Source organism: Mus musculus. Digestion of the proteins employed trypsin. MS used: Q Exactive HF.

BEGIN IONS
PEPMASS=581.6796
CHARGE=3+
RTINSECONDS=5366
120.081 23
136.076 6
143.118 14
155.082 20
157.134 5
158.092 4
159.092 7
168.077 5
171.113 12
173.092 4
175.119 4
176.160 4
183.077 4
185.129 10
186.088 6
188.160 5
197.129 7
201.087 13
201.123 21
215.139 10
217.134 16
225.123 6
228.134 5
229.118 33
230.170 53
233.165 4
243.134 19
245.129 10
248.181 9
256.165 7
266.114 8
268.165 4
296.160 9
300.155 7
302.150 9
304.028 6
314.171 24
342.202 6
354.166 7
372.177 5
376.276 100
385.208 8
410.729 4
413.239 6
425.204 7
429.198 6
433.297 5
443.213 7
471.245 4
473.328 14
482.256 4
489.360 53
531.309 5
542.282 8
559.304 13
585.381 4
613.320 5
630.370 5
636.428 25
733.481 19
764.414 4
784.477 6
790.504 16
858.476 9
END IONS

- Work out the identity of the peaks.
  376.276	y1 +K[TMT6plex]
489.360	y2 +I
636.428	y3 +F
733.481	y4 +P
790.504	y5 +G
229.118	b2 +VE
342.202	b3 +I
471.245	b4 +E
542.282	b5 +A
201.123	a2
143.118	int AV-CO
155.082	int GP
157.134	int AI-CO
158.092	int QG-CO
171.113	int AV
173.092	int EA-CO
183.077	int EA-H2O
185.129	int AI
186.088	int QG
201.087	int EA
215.139	int EI-CO
217.134	int PF-CO
225.123	int EI-H2O
228.134	int VQ
243.134	int EI
245.129	int PF
256.165	int AIA
296.160	int IEA-H2O
302.150	int GPF
314.171	int IEA
354.166	int EIE-H2O
372.177	int EIE
385.208	int EAIA
443.213	int EIEA
120.081	Imm-F
230.170	cleaved tag

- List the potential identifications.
  VEIEAIAVQGPFIK[TMT6plex]
ID confidence: 0.99

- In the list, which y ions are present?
  y1, y2, y3, y4 and y5.

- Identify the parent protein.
  2-iminobutanoate/2-iminopropanoate deaminase (Rida, P52760), residues 121 to 134.

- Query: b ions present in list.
  b2, b3, b4 and b5.

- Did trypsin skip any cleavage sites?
  It has none.